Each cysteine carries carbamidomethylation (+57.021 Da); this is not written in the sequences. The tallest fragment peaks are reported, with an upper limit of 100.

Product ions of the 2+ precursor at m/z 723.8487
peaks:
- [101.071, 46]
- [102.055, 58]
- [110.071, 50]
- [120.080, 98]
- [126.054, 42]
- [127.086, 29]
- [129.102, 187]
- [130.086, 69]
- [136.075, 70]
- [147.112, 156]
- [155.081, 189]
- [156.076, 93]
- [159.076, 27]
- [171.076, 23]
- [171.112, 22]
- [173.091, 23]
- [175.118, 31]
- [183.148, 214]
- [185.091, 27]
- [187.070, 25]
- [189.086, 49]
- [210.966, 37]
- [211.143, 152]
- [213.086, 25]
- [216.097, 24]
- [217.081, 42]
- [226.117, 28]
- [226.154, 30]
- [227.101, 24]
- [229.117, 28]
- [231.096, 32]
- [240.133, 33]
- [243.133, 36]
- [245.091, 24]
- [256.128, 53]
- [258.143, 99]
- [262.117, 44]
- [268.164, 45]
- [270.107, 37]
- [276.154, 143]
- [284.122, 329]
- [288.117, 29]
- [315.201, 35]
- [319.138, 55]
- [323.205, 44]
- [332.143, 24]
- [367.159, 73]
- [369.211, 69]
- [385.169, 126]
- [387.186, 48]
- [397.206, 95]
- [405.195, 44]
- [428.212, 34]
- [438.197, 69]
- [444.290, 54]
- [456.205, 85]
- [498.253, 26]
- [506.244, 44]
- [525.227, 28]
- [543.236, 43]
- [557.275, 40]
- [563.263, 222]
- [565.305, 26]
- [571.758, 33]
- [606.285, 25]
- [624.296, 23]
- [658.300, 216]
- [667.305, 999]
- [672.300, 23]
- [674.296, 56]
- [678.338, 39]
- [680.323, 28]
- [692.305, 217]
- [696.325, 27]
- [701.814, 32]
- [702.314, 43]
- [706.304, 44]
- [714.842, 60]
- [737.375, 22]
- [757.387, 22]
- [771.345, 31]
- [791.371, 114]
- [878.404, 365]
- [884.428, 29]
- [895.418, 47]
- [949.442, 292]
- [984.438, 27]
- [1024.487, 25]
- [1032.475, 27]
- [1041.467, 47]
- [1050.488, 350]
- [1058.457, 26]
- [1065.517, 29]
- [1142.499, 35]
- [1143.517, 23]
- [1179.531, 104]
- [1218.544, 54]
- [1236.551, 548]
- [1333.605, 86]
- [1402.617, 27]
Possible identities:
* LPGETASVEGTEEK (99%)
Modified residues: none | Formula: C60H99N15O26 | Theoretical neutral mass: 1445.6886 Da | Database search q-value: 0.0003 | Source protein: Ubiquitin carboxyl-terminal hydrolase (LOC116289644, A0A6P8HA51) | Observed mass: 1445.683 Da | Residues whose order the peaks leave open: none
Identified fragments: 102.055 = E immonium | 127.086 = int PG-CO | 129.102 = y1-H2O | 130.086 = y1-NH3 | 147.112 = y1 | 155.081 = int PG | 159.076 = int AS | 173.091 = int TA | 183.148 = a2 | 187.070 = int GE | 211.143 = b2 | 213.086 = int ET-H2O | 229.117 = int VE | 231.096 = int ET | 258.143 = y2-H2O | 268.164 = b3 | 270.107 = int GET-H2O | 276.154 = y2 | 284.122 = int PGE | 288.117 = int GET | 369.211 = a4 | 385.169 = int PGET | 387.186 = y3-H2O | 397.206 = b4 | 405.195 = y3 | 456.205 = int PGETA | 498.253 = b5 | 506.244 = y4 | 543.236 = int PGETAS | 563.263 = y5 | 658.300 = y13-H2O++ | 667.305 = y13++ | 674.296 = y6-H2O | 692.305 = y6 | 714.842 = precursor-H2O++ | 737.375 = b8-H2O | 791.371 = y7 | 878.404 = y8 | 884.428 = b9 | 949.442 = y9 | 1024.487 = b11-H2O | 1032.475 = y10-H2O | 1050.488 = y10 | 1179.531 = y11 | 1218.544 = y12-H2O | 1236.551 = y12 | 1333.605 = y13

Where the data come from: Biological source: Actinia fragacea. Sample details: extract: SDT buffer protein extract, trypsin digest. Peptides were produced with trypsin as the protease. Acquired on Q Exactive HF.